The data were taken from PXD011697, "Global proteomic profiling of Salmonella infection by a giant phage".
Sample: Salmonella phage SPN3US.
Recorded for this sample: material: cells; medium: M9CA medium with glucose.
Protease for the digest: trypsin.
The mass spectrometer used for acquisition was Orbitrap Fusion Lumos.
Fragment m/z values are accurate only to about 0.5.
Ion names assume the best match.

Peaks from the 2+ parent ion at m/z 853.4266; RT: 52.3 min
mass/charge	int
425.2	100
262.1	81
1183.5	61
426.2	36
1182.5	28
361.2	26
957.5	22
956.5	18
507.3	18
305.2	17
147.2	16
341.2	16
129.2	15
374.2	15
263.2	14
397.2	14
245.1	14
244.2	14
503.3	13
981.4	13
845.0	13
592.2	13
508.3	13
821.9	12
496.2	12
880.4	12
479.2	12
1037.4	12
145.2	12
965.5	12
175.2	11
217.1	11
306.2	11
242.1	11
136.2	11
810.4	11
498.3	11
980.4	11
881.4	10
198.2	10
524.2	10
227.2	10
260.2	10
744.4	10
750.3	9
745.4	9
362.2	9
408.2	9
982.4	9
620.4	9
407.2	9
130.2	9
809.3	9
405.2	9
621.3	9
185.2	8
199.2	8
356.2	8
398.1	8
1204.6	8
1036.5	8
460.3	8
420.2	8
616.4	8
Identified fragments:
147.2: y1 +K
374.2: y4 +AGV
503.3: y5 +E
616.4: y6 +I
744.4: y7 +K
956.5: y9 +PD
1182.5: y11 +PE
262.1: b2 +M(+15.99)N
425.2: b3 +Y
524.2: b4 +V
621.3: b5 +P
750.3: b6 +E
129.2: y1-H2O
356.2: y4-H2O
244.2: b2-H2O
245.1: b2-NH3
407.2: b3-H2O
408.2: b3-NH3
507.3: b4-NH3
397.2: a3
496.2: a4
136.2: Y immonium
426.2: b3 isotope
Top candidate: M(+15.99)NYVPEPDKIEAGVK - near certain
Modified residues: oxidation on M1 | Elemental formula: C75H120N18O25S | Matched intensity: 48%